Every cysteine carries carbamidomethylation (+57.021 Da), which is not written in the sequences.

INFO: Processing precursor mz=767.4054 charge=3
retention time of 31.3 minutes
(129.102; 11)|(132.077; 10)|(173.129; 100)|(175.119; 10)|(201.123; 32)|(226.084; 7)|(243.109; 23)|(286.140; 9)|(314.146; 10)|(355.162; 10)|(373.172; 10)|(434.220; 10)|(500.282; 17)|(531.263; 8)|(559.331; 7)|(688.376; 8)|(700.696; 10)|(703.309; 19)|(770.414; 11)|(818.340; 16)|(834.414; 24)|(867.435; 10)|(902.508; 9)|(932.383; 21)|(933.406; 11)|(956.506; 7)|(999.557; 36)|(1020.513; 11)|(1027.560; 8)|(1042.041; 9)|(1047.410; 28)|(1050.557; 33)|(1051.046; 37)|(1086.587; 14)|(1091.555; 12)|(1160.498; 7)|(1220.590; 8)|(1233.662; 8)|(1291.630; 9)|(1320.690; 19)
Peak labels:
y(4): 559.33
y(5) +E: 688.38
y(7) +TL: 902.51
y(8) +P: 999.56
y(8) 2+: 500.28
y(9) +S: 1086.59
y(10) +F: 1233.66
y(11) +S: 1320.69
y(18) 2+: 1050.56
y(18) 3+: 700.70
b(2) +TV: 201.12
b(8): 867.44
b(8) 2+: 434.22
y(1)-H2O: 129.10
y(18)-NH3 2+: 1042.04
y(19)-NH3 2+: 1091.56
a(2): 173.13
int. SPT: 286.14
Likeliest peptide: TVTDNKAHISFSPTLEQQRK
Confidence: strong
Molecular formula: C99H162N30O33; Theoretical neutral mass: 2299.1921 Da; Matched intensity: 54%
Likely also present: NQAEASVGAGEVVM[+15.9949]R/2 at m/z 767.37, with y(1) 175.12, b(2) 243.11, b(3) 314.15, y(8) 834.41, y(10) 1020.51, y(12) 1220.59, y(13) 1291.63

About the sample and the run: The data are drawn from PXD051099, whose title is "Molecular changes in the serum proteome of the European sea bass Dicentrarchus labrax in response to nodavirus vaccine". Sample source (organism): Dicentrarchus labrax. The study characterises the serum proteome of European sea bass by shotgun proteomics and compares serum from fish vaccinated against red-spotted grouper nervous necrosis nodavirus (RGNNV) with serum from unvaccinated fish. Proteolysis was carried out with trypsin. For these measurements the instrument was Orbitrap Exploris 480.